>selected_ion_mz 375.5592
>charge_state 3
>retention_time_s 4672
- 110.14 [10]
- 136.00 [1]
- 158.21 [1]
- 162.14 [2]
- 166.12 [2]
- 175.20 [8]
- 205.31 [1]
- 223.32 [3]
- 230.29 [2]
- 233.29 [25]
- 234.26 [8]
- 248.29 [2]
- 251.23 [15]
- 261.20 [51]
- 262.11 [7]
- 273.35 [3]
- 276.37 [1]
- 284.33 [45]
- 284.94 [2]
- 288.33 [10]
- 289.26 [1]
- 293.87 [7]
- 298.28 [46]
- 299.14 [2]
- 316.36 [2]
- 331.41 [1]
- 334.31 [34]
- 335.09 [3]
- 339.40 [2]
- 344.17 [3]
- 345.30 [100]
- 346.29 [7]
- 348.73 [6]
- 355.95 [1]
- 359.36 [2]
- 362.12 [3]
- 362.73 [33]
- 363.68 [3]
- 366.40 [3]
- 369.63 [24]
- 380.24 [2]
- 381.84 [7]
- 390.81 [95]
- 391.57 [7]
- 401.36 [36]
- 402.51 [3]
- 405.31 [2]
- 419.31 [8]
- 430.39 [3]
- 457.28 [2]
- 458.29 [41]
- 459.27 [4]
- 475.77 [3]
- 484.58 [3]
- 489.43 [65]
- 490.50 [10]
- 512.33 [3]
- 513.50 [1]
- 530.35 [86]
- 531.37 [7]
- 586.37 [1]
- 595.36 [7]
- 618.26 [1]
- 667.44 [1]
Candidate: (+229.16)-IDHELIR
Assignment confidence: 50%
Other possibilities: (+229.16)-LDHEILR (confidence 50%)
These differ only by I and L, which have the same mass.
Observed mass: 1123.656 Da
Peak assignments (first sequence): [(175.20, "y1+"), (288.33, "y2+"), (401.36, "y3+"), (530.35, "y4+"), (667.44, "y5+"), (334.31, "y5++"), (458.29, "b2+"), (595.36, "b3+"), (298.28, "b3++"), (362.73, "b4++"), (419.31, "b5++"), (430.39, "a2+"), (369.63, "precursor-H2O+++"), (110.14, "imm H"), (402.51, "y3+ 13C"), (459.27, "b2+ 13C"), (531.37, "y4+ 13C")]

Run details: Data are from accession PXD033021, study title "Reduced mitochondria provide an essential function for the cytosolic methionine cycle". The sample originates from Paratrimastix pyriformis. Conditions of this sample: material: cells; tmt channels: differential centrifugation subcellular fractions (LOPIT). Protein cleavage by trypsin. MS2 spectra: CID, acquired on Orbitrap Fusion. Fragment tolerance: 0.5 m/z.